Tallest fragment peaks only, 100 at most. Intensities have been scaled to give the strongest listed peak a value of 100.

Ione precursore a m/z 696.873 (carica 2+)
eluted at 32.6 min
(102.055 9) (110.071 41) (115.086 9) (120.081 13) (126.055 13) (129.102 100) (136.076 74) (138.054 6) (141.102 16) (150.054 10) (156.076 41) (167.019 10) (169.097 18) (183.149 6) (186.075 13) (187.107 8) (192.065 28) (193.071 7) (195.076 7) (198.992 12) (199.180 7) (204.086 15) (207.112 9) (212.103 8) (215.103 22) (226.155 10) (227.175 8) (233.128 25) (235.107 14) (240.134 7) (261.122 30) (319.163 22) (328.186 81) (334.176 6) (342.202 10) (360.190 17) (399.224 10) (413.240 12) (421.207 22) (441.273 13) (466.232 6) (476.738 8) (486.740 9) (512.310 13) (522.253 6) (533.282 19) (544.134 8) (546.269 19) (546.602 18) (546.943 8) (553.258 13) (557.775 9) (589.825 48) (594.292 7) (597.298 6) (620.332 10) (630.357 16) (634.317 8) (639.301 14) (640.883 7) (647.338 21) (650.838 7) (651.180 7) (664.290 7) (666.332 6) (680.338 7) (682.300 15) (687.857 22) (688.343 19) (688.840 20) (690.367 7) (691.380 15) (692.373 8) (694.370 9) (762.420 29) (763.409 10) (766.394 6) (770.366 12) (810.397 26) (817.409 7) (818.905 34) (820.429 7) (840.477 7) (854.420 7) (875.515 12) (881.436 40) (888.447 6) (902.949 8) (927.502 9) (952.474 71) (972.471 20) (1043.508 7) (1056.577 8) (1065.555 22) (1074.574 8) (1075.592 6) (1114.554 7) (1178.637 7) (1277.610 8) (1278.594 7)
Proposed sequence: VDLLAAKESFKGD
Confidence in the match: high, 99%
Other possibilities: none found
PTMs: none | Molecular formula: C62H101N15O21 | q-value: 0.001 | Protein: Myosin heavy chain, muscle-like (LOC103512418, A0A3Q0IZQ4) | Taxon: Diaphorina citri | Measured neutral mass: 1391.731 Da
Annotation: [(319.163, "y3"), (466.232, "y4"), (553.258, "y5"), (682.300, "y6"), (810.397, "y7"), (881.436, "y8"), (952.474, "y9"), (476.738, "y9 2+"), (1065.555, "y10"), (533.282, "y10 2+"), (1178.637, "y11"), (589.825, "y11 2+"), (647.338, "y12 2+"), (215.103, "b2"), (328.186, "b3"), (441.273, "b4"), (512.310, "b5"), (840.477, "b8"), (927.502, "b9"), (1074.574, "b10"), (630.357, "b12 2+"), (664.290, "y6-H2O"), (1056.577, "b10-H2O"), (187.107, "a2"), (687.857, "precursor-H2O 2+"), (342.202, "int DLL"), (413.240, "int DLLA"), (102.055, "immonium E"), (120.081, "immonium F")]

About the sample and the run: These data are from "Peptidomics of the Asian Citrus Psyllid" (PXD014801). Taxon: Diaphorina citri. The study develops methods to extract endogenous peptides from the Asian citrus psyllid, the insect vector of the bacteria causing Huanglongbing, and describes its native peptidome with a focus on candidate neuropeptides. Phenol, chloroform/methanol and TCA/acetone extraction methods were compared. Data were acquired on peptides that had not been treated with a protease. Data acquired on Orbitrap Fusion Lumos.